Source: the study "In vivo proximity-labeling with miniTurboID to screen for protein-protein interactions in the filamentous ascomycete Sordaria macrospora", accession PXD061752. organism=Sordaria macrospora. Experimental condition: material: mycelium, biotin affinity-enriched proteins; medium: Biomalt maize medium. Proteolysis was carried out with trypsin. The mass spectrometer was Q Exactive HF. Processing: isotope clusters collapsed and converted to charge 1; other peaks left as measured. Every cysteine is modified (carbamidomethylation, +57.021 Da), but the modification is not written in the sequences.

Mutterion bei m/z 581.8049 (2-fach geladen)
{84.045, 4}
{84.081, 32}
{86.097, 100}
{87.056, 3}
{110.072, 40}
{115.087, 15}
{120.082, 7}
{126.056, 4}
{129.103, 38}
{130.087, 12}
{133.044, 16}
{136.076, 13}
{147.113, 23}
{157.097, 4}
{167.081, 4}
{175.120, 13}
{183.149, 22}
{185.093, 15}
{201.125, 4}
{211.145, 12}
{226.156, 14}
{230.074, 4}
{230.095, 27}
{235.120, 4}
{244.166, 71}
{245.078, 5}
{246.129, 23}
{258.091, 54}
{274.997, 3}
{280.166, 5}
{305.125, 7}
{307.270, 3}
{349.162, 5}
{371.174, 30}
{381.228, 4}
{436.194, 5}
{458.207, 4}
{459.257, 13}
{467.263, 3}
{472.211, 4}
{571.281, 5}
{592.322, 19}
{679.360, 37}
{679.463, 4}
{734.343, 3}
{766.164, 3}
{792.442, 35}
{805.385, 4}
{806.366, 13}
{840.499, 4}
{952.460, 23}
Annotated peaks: 147.11 y1, 244.17 y2, 381.23 y3, 592.32 y5, 679.36 y6, 792.44 y7, 952.46 y8, 211.15 b2, 371.17 b3, 571.28 b5, 129.10 y1-H2O, 130.09 y1-NH3, 226.16 y2-H2O, 183.15 a2, 157.10 internal SP-CO, 167.08 internal SP-H2O, 185.09 internal SP, 201.13 internal LS, 230.10 internal PC-CO, 235.12 internal HP, 258.09 internal PC, 349.16 internal PNH, 436.19 internal SPNH, 458.21 internal PCLS, 84.08 Imm-K-NH3, 86.10 Imm-L/I, 87.06 Imm-N, 110.07 Imm-H, 133.04 Imm-C(cam)
Top hit: IPCLSPNHPK (secure)
Modified residues: only the fixed ones; Elemental formula: C51H83N15O14S; Theoretical neutral mass: 1161.5965 Da; Precursor error: -1.0 ppm; Backbone bonds with an ion: 7 of 9; Protein: Phosphoenolpyruvate carboxykinase (ATP) (SMACR_00695, A0A8S8ZZC0); Location: 385-394